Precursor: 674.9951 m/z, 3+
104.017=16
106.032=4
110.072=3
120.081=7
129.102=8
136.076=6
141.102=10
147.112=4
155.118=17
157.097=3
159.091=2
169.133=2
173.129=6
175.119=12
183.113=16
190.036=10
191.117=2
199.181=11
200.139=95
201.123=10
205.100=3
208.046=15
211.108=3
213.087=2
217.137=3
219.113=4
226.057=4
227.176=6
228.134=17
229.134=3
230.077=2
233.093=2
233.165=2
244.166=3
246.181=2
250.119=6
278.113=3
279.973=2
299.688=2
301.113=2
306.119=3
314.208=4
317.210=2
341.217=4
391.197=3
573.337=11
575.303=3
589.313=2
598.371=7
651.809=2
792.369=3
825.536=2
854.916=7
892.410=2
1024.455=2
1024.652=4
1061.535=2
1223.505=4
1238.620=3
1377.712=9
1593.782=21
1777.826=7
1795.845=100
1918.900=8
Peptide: NISDSEAEVSRFDE(me)AIAR
Confidence: 35%
Other candidates: none in contention
Peak identities:
120.081,imm. F
173.129,IS-CO internal
175.119,y1
183.113,IS-H2O internal
200.139,a2
201.123,IS internal
211.108,b2-NH3
228.134,b2
573.337,y5
854.916,y15^2+
1061.535,y9-NH3
1377.712,y12
1593.782,y14
1777.826,b16
1795.845,y16

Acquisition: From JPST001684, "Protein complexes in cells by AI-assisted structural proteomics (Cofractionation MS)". The sample was taken from Bacillus subtilis subsp. subtilis str. 168. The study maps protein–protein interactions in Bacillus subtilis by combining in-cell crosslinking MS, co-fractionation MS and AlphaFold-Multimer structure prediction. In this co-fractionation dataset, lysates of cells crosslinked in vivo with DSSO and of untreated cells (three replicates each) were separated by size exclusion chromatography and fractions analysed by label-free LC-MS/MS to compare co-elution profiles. Experimental condition: strain: 168. Digestion protease: trypsin. Recorded on Q Exactive.